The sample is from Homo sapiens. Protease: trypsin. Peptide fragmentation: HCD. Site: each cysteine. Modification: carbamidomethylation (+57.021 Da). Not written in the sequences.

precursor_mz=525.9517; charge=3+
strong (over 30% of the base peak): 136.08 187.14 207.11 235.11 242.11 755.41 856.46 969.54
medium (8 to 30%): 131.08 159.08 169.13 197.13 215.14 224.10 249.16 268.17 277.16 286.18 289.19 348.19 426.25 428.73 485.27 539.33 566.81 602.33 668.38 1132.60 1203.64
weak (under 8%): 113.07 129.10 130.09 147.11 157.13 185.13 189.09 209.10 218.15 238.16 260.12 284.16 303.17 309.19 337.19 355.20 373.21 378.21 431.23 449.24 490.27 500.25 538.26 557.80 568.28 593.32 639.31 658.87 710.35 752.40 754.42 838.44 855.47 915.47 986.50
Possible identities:
1. ASTIAYLTSQ[+0.9840]LHAAK [0.99]
Precursor mass error: +1.8 ppm | Bond coverage: 13 of 14 | Source protein: Coiled-coil domain-containing protein 92 (CCDC92, Q53HC0) | Location: 152-166 | Protein's organism: Homo sapiens | Order taken from the database: A1-S2
Fragment annotation:
y1-H2O+	129.10
y1-NH3+	130.09
a2+	131.08
Imm-Y	136.08
y1+	147.11
internal IA-CO	157.13
b2+	159.08
internal IA	185.13
internal TI-CO	187.14
internal ST	189.09
internal TI-H2O	197.13
internal AY-CO	207.11
internal HA	209.10
internal TI	215.14
y2+	218.15
internal AY	235.11
b3-H2O+	242.11
internal YL-CO	249.16
b3+	260.12
internal TIA-H2O	268.17
internal YL	277.16
internal TIA	286.18
y3+	289.19
internal IAY	348.19
b4-H2O+	355.20
b4+	373.21
y7++	378.21
y4+	426.25
y8++	428.73
internal TIAY	449.24
y9++	485.27
y5+	539.33
y10-H2O++	557.80
y10++	566.81
y11-H2O++	593.32
y11++	602.33
y12++	658.87
y6+	668.38
y7+	755.41
y8-H2O+	838.44
y8+	856.46
y9+	969.54
y10+	1132.60
y11+	1203.64